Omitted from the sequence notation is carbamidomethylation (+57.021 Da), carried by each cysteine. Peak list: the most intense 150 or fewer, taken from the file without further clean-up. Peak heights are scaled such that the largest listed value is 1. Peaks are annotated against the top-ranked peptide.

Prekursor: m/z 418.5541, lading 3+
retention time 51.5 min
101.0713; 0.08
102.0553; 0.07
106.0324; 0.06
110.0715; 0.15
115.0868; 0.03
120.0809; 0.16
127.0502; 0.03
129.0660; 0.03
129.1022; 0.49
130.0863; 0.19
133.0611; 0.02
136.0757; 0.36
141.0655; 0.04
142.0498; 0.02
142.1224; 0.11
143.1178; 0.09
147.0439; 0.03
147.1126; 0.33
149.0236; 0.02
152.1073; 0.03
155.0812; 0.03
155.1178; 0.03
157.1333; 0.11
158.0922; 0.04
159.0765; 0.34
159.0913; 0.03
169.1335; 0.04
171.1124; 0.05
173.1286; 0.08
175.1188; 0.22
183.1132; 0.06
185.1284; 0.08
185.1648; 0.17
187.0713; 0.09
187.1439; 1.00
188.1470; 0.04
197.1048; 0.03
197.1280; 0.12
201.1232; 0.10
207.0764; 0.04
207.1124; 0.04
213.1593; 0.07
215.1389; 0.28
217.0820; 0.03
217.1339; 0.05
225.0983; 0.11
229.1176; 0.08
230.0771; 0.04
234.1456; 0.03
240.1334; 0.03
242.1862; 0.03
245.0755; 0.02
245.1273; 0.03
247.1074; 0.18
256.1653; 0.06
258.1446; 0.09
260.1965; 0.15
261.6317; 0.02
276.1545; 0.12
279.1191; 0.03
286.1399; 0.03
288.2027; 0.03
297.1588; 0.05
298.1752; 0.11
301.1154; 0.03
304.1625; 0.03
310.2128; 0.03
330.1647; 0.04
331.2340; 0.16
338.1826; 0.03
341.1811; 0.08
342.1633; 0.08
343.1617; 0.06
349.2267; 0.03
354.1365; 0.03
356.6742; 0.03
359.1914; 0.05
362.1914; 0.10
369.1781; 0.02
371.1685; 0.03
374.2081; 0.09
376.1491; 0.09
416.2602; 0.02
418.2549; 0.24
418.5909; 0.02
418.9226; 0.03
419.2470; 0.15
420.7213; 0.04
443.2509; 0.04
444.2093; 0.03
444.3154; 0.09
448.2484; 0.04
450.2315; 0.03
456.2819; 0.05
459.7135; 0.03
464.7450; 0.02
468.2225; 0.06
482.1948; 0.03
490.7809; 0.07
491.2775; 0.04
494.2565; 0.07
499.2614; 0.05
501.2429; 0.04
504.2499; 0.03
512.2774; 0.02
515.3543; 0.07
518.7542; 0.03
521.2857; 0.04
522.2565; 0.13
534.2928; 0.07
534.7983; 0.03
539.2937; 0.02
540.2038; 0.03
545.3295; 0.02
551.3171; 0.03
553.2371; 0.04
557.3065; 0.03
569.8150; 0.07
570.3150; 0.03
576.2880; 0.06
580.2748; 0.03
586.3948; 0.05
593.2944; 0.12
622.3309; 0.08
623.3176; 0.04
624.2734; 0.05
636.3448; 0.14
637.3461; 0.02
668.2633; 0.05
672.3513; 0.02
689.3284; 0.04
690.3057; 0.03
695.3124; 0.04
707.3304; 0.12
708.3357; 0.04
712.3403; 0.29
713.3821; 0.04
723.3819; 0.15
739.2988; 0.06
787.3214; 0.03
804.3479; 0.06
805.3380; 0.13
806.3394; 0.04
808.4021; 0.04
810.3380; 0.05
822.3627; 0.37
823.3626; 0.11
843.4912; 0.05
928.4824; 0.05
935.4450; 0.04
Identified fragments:
101.0713: immonium Q
102.0553: immonium E
110.0715: immonium H
129.1022: y(1)-H2O
130.0863: y(1)-NH3
147.1126: y(1)
159.0765: a(2)
187.0713: b(2)
242.1862: y(2)-H2O
260.1965: y(2)
331.2340: y(3)
444.3154: y(4)
490.7809: y(9)++
515.3543: y(5)
534.2928: y(10)++
534.7983: y(10)++ isotope
540.2038: b(5)
569.8150: y(11)++
570.3150: y(11)++ isotope
586.3948: y(6)
668.2633: b(6)
739.2988: b(7)
810.3380: b(8)
843.4912: y(8)
Candidate peptides:
* N(deam)ASHEQAAIALK, confident
Mods: deamidation on N1
Formula: C53H88N16O19
Calculated monoisotopic mass: 1252.6412 Da
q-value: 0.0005
Protein: Disks large homolog 4 (Dlg4, Q62108)
Location: 369-380
Species: Mus musculus
Residues whose order the peaks leave open: none

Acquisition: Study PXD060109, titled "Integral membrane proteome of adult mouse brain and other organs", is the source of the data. The material is from Mus musculus. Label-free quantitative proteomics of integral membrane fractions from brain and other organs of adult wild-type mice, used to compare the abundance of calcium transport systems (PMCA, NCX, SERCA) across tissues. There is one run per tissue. The sample: genotype: wild type; material: forebrain; extract: integral membrane fraction (carbonate-extracted); time: adult. Protein cleavage by trypsin.